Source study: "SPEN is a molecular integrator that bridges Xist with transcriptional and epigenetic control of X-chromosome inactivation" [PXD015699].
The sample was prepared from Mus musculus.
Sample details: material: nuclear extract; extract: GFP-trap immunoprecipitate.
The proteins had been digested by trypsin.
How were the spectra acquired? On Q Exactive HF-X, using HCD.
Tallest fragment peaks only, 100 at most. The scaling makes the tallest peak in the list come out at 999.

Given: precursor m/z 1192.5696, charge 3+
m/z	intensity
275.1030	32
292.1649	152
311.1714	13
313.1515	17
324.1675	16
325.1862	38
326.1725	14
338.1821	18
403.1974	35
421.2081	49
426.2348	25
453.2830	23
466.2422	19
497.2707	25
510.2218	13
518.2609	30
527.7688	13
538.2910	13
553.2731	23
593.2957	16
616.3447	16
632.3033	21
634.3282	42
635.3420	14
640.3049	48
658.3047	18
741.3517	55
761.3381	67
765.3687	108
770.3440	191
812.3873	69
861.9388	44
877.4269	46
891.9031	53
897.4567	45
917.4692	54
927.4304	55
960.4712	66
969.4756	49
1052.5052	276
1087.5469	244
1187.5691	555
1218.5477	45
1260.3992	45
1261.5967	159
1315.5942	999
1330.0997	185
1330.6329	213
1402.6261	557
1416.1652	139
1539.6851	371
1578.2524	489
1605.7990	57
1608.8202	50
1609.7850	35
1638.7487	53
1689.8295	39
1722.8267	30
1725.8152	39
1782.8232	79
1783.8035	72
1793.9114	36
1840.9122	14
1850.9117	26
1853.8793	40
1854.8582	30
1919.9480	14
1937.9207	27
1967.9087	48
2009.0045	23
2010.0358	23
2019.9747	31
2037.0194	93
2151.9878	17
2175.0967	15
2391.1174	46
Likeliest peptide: [Acetyl]-SYKPNLTAHMPAAALNAGSVHSPSTSMATSSQYR
Estimated probability: 99%
Chemical formula: C152H239N45O51S2; Species: Mus musculus
Ions assigned: 275.1030 (b2-18) | 292.1649 (int(YK)) | 311.1714 (int(PAAA)) | 324.1675 (int(SVH)) | 325.1862 (int(PNL)) | 338.1821 (y2) | 403.1974 (b3-18) | 421.2081 (b3) | 426.2348 (int(PNLT)) | 453.2830 (int(KPNL)) | 466.2422 (y3) | 497.2707 (int(PNLTA)) | 518.2609 (b4) | 527.7688 (b9(2+)) | 553.2731 (y4) | 593.2957 (b10(2+)) | 632.3033 (b5) | 634.3282 (int(PNLTAH)) | 640.3049 (y5) | 658.3047 (y12(2+)) | 741.3517 (y6) | 761.3381 (y14-18(2+)) | 770.3440 (y14(2+)) | 812.3873 (y7) | 861.9388 (b16(2+)) | 891.9031 (y17(2+)) | 897.4567 (b17(2+)) | 917.4692 (b8) | 927.4304 (y18(2+)) | 960.4712 (b19-18(2+)) | 969.4756 (b19(2+)) | 1052.5052 (y31(3+)) | 1087.5469 (b21(2+)) | 1187.5691 (y24-17(2+)) | 1218.5477 (y11) | 1261.5967 (y25(2+)) | 1315.5942 (y12) | 1330.0997 (y26(2+)) | 1402.6261 (y13) | 1416.1652 (y28(2+)) | 1539.6851 (y14) | 1578.2524 (y31(2+)) | 1608.8202 (b15) | 1638.7487 (y15) | 1725.8152 (y16) | 1782.8232 (y17) | 1793.9114 (b17) | 1850.9117 (b18) | 1853.8793 (y18) | 1919.9480 (b19-18) | 1937.9207 (b19) | 1967.9087 (y19) | 2019.9747 (b20-17) | 2037.0194 (b20) | 2151.9878 (y21) | 2391.1174 (y24)